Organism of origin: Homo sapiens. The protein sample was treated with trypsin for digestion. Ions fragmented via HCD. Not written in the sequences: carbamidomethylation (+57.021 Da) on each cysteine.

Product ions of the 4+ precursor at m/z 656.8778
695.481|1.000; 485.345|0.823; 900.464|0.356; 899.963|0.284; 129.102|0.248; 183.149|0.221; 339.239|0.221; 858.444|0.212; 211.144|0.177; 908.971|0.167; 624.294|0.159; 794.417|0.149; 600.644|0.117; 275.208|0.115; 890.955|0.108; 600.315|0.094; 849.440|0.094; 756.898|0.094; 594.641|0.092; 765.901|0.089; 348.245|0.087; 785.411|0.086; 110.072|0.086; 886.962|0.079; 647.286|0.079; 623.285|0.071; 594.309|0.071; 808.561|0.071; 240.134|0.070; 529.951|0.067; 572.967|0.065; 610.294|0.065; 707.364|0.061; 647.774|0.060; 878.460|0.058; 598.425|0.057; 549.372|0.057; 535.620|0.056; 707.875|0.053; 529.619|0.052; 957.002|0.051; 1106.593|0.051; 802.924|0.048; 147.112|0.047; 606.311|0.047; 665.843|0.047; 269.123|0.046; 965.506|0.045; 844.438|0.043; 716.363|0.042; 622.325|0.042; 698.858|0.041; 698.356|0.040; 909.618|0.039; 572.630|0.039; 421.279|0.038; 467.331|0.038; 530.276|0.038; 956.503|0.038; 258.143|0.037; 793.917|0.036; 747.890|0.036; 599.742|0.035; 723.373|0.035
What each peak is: [(147.112, "y1 +K"), (275.208, "y2 +K"), (485.345, "y4 +PL"), (598.425, "y5 +I"), (695.481, "y6 +P"), (348.245, "y6^2"), (808.561, "y7 +L"), (909.618, "y8 +T"), (258.143, "b2 +EK"), (610.294, "b5 +TNH"), (723.373, "b6 +I"), (1106.593, "b10"), (622.325, "b11^2 +H"), (665.843, "b12^2 +S"), (716.363, "b13^2 +T"), (765.901, "b14^2 +V"), (794.417, "b15^2 +G"), (529.951, "b15^3"), (858.444, "b16^2 +Q"), (572.630, "b16^3"), (908.971, "b17^2 +T"), (606.311, "b17^3"), (965.506, "b18^2 +L"), (129.102, "y1-H2O"), (467.331, "y4-H2O"), (240.134, "b2-H2O"), (707.364, "b13-H2O^2"), (756.898, "b14-H2O^2"), (785.411, "b15-H2O^2"), (849.440, "b16-H2O^2"), (899.963, "b17-H2O^2"), (900.464, "b17-NH3^2"), (956.503, "b18-H2O^2"), (957.002, "b18-NH3^2"), (183.149, "LP-CO internal"), (211.144, "LP internal"), (339.239, "PLK internal"), (421.279, "LPIP internal"), (549.372, "PIPLK internal"), (110.072, "immonium H"), (572.967, "b16^3+i")]
Ranked matches:
1. EKTNHIQALAHSTVGQTLPIPLKK: 99%
Modified residues: none | Formula: C117H198N34O34 | Calculated monoisotopic mass: 2623.4810 Da | Intensity explained: 79% | From protein: Glucokinase regulatory protein (GCKR, Q14397) | Protein's organism: Homo sapiens | Measured neutral mass: 2623.482 Da | Order taken from the database: E1-K2, T3-H5, Q7-A10, P21-L22